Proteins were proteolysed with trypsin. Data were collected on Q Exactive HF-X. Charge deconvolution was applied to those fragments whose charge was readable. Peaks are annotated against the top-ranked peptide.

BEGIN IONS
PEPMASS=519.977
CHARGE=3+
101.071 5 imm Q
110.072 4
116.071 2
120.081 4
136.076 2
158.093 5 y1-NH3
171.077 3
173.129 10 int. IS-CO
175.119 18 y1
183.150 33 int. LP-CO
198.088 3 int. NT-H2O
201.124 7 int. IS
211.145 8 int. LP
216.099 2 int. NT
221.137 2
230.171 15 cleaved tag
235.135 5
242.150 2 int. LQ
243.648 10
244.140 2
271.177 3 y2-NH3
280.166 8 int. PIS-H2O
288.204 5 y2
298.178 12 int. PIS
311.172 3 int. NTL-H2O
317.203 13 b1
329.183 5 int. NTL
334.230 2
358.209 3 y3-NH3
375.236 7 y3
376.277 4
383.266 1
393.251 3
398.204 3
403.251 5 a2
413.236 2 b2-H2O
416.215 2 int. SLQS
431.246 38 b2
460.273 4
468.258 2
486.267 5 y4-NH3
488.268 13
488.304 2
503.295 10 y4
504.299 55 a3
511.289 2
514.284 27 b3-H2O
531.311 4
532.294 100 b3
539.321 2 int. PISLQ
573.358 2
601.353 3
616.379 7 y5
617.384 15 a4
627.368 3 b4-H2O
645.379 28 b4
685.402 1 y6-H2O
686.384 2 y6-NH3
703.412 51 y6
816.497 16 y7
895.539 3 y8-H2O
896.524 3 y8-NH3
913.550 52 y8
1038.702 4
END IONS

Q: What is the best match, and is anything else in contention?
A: [TMT6plex]-SNTLPISLQSIR
ID confidence: very high

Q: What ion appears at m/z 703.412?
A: The peak at m/z 703.412 is y6: the last 6 residues (SLQSIR), charge 1+.

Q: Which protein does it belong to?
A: Leucine-rich PPR motif-containing protein, mitochondrial (LRPPRC, P42704), residues 530 to 541.

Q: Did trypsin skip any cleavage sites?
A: Missed sites: 0.